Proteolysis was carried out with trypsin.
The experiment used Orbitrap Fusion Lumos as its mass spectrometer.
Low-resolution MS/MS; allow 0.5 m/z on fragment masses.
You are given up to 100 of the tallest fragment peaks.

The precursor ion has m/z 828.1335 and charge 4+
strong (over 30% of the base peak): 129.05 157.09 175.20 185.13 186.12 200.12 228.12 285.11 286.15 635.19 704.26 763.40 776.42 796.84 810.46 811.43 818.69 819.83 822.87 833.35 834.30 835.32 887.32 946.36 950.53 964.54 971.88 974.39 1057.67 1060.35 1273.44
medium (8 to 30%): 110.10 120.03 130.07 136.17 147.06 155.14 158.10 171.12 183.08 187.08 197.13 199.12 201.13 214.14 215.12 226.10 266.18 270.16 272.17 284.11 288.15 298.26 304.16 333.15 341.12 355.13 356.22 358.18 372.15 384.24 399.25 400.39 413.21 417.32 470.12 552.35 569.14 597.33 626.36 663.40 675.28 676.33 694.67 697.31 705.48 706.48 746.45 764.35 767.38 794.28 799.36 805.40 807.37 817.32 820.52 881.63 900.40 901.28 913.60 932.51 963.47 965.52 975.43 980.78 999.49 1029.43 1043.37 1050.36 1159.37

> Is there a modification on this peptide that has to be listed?
Yes, it is modified: oxidation on M20 and dioxidation on W25.

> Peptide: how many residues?
Peptide length = 28 residues.

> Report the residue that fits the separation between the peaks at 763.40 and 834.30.
They sit 70.90 apart, and that matches alanine (A) (residue mass 71.04).

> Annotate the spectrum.
imm. H 110.10, imm. F 120.03, imm. Y 136.17, y1-H2O 157.09, b3++ 171.12, y1 175.20, a2 200.12, b2 228.12, y2 304.16, b3 341.12, y3-H2O 399.25, y3 417.32, y4 635.19, y5 763.40, b15++ 818.69, y6 834.30, b9 or b16++ 900.40, y15++ 950.53, y7 963.47, b17++ 964.54, b10 1029.43, y8 1050.36, b12 1273.44

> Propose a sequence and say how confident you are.
1. KVLAGNLFGEEDHPQYEQGM[Oxidation]SEAQW[Dioxidation]IER, 90%

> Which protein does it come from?
Putative virion structural protein 23 (SPN3US_0245, G5DEY8), residues 65 to 92.

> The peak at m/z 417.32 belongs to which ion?
Peak m/z 417.32 -> y3: the last 3 residues (IER), charge 1+.